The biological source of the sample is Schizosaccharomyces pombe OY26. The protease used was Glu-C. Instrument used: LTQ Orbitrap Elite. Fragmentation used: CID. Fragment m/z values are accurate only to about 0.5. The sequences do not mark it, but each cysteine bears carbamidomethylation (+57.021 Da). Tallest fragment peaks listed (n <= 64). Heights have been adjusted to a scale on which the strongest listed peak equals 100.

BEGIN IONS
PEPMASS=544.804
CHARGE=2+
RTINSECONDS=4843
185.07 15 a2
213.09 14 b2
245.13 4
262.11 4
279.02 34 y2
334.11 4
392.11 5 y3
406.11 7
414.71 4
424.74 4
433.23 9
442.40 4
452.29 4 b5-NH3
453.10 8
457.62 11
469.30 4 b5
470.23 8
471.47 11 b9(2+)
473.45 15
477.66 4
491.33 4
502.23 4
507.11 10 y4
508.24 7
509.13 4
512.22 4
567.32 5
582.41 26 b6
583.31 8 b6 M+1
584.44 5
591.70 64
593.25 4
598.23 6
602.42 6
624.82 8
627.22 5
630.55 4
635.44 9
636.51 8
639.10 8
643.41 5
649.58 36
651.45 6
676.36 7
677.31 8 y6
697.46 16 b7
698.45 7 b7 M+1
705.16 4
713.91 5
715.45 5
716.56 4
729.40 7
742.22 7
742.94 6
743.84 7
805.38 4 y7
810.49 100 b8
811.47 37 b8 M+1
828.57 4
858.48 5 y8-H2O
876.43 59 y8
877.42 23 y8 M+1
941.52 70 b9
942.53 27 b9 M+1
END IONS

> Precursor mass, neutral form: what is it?
M = (m/z − 1.00728) × 2 = 1087.593 Da.

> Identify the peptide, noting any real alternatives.
VIAKGLDIME
Match probability: 99%